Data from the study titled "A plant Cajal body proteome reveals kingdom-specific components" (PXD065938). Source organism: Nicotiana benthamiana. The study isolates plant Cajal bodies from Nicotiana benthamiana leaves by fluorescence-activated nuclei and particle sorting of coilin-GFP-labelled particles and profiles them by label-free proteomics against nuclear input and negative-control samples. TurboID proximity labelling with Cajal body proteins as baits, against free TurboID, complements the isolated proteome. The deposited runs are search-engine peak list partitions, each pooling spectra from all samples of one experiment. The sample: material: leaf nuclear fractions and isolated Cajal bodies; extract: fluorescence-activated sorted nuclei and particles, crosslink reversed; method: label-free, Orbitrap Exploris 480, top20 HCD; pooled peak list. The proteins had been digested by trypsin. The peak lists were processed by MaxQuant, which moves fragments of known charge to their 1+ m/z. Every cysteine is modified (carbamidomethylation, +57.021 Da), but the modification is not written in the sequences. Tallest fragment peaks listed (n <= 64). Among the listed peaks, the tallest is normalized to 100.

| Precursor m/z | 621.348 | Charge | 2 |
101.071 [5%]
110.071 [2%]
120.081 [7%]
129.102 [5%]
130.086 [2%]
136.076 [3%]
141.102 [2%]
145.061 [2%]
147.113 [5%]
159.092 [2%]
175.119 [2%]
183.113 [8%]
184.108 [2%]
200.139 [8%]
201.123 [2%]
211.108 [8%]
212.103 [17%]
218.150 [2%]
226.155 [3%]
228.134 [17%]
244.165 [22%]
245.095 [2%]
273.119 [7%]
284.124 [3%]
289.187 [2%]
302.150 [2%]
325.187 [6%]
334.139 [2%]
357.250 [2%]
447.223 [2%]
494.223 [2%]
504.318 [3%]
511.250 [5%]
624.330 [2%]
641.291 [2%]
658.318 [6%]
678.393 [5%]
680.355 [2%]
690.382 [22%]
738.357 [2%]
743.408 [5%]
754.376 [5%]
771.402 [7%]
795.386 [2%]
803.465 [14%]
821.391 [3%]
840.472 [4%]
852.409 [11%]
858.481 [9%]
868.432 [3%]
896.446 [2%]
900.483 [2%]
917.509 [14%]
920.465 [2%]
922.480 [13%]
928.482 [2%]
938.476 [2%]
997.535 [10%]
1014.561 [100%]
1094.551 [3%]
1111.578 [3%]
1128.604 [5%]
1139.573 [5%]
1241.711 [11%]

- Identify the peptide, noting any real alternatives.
  INPNIGEFLPK, high

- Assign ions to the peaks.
  120.081 Imm-F; 129.102 y1-H2O; 130.086 y1-NH3; 147.113 y1; 184.108 NP-CO internal; 200.139 a2; 211.108 b2-NH3; 212.103 NP internal; 226.155 y2-H2O; 228.134 b2; 244.165 y2; 325.187 b3; 334.139 GEF internal; 357.250 y3; 447.223 IGEF internal; 504.318 y4; 511.250 PNIGE internal; 658.318 PNIGEF internal; 690.382 y6; 803.465 y7; 900.483 y8-NH3; 917.509 y8; 997.535 y9-NH3; 1014.561 y9; 1111.578 y10-NH3; 1128.604 y10

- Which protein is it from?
  U2 small nuclear ribonucleoprotein A' (LOC104239324, A0A1U7XZ35, Nicotiana sylvestris), residues 79 to 89 (not unique: other genes encoding it, 1).

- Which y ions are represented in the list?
  y1, y2, y3, y4, y6, y7, y8, y9 and y10.